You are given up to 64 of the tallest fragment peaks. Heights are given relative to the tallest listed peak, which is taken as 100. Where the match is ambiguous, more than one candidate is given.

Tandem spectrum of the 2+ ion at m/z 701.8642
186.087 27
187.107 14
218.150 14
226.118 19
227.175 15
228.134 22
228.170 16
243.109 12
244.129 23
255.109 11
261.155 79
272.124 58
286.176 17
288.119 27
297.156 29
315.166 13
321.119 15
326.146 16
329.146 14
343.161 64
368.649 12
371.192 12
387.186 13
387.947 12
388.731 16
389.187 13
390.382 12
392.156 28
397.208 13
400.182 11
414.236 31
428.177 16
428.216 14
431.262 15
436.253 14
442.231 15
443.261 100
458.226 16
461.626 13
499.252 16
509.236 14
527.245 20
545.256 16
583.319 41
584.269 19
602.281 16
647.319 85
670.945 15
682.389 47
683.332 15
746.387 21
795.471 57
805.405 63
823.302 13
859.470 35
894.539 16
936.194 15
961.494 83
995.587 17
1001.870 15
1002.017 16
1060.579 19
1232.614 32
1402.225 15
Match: AVGDVGVSASEAVKN (prob. 0.99)
PTMs: none; Theoretical neutral mass: 1401.7100 Da; Precursor mass error: +2.8 ppm; Intensity explained: 36%; Cleavages seen: 8 of 14; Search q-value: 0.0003; Source protein: Chlorosome protein C (csmC, Q46367); Termini: one end was not made by the enzyme; Residues the ladder does not order: A1-V2, S8-E11, A12-V13, K14-N15
Peaks accounted for:
228.13  b3
244.13  y2-NH3
261.16  y2
272.12  internal VGD
288.12  internal ASE
315.17  a4
329.15  internal GDVG
343.16  b4
371.19  internal VGDV
387.19  internal SEAV
414.24  y4-NH3
431.26  y4
442.23  b5
499.25  b6
805.41  y8
961.49  y10
1232.61  y13

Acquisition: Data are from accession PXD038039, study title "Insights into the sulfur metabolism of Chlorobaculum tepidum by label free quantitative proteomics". Sample organism: Chlorobaculum tepidum TLS. Conditions of this sample: material: whole cell lysate; time: 40 hours post incubation. The protein sample was treated with trypsin for digestion. Fragmentation method: HCD.